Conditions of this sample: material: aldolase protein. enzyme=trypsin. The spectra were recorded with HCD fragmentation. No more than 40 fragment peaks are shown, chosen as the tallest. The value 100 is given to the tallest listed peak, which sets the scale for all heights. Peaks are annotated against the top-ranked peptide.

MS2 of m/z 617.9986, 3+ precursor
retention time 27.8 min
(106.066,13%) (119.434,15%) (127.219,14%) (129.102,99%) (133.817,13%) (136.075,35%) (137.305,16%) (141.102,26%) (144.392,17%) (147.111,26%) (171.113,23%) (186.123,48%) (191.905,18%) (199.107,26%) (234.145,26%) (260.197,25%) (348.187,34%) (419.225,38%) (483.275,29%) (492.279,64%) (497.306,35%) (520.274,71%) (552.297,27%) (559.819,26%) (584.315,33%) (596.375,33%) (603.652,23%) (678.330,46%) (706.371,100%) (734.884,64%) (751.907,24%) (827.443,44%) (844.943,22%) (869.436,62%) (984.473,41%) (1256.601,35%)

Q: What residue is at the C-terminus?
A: Lysine (K)

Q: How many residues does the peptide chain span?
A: The peptide has 17 residues.

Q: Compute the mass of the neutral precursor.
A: From (m/z − 1.00728) × 3 we get 1850.974 Da.

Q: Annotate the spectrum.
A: 147.111: y1 +K, 234.145: y2 +S, 348.187: y3 +N, 419.225: y4 +A, 520.274: y5 +T, 706.371: y7 +SV, 869.436: y8 +Y, 984.473: y9 +D, 1256.601: y12 +SGK, 734.884: y14(2+) +IV, 827.443: y15(2+) +K[Carbamidomethyl], 584.315: y16(3+) +P, 199.107: b2 +TP, 497.306: b4 +K[Carbamidomethyl]I, 596.375: b5 +V, 492.279: b9(2+), 129.102: y1-H2O, 483.275: b9-H2O(2+), 171.113: a2, 186.123: int GK, 136.075: Y immonium

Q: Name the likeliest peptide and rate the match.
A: TPK[Carbamidomethyl]IVSGKDYSVTANSK (strong, 90%)